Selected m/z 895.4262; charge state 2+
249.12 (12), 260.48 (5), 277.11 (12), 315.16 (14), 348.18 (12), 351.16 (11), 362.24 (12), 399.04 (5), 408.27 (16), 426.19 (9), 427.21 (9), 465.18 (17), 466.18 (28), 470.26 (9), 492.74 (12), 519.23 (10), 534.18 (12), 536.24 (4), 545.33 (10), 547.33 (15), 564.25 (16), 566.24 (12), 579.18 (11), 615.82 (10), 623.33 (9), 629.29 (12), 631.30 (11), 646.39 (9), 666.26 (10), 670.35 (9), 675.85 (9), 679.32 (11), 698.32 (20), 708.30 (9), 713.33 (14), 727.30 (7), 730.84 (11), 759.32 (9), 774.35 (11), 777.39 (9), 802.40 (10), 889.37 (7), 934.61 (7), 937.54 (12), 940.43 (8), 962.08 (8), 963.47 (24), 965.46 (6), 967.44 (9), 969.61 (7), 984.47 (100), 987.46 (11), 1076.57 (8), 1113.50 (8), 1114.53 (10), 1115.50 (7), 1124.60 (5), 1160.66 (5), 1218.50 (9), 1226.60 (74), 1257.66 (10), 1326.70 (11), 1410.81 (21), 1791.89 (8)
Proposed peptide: GMFEVLEPLHAMMER
Confidence: 0.90
Other possibilities: none
PTMs: none; Elemental formula: C78H124N20O22S3; Calculated mass: 1788.8361 Da; Error: +1.0 ppm; Backbone bonds with an ion: 5 of 14; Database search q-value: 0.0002; Protein match: Serine/threonine-protein kinase mTOR (Mtor, Q9JLN9); Position in protein: 2046-2060; Observed mass: 1788.838 Da
Assigned peaks: 566.24 = y4 | 774.35 = y6 +HA | 984.47 = y8 +PL | 492.74 = y8(2+) | 1226.60 = y10 +LE | 465.18 = b4 | 564.25 = b5 +V | 967.44 = y8-NH3

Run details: Sample: Mus musculus. Experimental condition: material: sperm from caudal epididymis; time: 8 weeks old; multiplexed genotypes: Tmem232 knockout and wild type. Cleaved with trypsin. Which instrument? timsTOF Pro. Fragment m/z values are singly charged equivalents where a charge could be assigned, and as recorded otherwise.